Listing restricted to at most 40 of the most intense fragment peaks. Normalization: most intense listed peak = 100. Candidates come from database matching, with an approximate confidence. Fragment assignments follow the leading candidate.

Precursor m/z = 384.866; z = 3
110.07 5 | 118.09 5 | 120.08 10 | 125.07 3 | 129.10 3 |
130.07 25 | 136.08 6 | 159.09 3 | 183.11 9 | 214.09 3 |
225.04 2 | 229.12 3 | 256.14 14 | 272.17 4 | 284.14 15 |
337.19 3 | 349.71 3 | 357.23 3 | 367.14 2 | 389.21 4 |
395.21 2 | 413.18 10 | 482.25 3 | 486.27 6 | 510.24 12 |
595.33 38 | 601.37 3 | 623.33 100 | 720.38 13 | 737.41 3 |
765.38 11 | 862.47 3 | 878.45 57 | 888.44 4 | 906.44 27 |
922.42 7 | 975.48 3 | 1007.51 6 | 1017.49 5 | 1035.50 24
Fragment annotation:
118.09 → y1
357.23 → b3
486.27 → b4
623.33 → b5
720.38 → b6
1035.50 → b8
229.12 → y2-H2O
183.11 → b2-H2O
1017.49 → b8-H2O
595.33 → a5
1007.51 → a8
256.14 → int. PW-CO
284.14 → int. PW
413.18 → int. PWE
510.24 → int. SREH
110.07 → imm(H)
159.09 → imm(W)
Sequence: ISREHPWEV, probability 99%
Formula: C52H77N15O15 | Calculated monoisotopic mass: 1151.5724 Da | Cleavages seen: 5 of 8

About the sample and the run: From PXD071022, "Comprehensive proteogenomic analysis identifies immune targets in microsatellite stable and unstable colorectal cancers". Taxonomy: Homo sapiens. Recorded for this sample: material: primary tumor tissue (colon); clinical group: colorectal adenocarcinoma; extract: HLA class I peptides (W6/32 immunoprecipitation). The analysis was done without digesting the sample with a protease. Spectra were acquired on Orbitrap Ascend.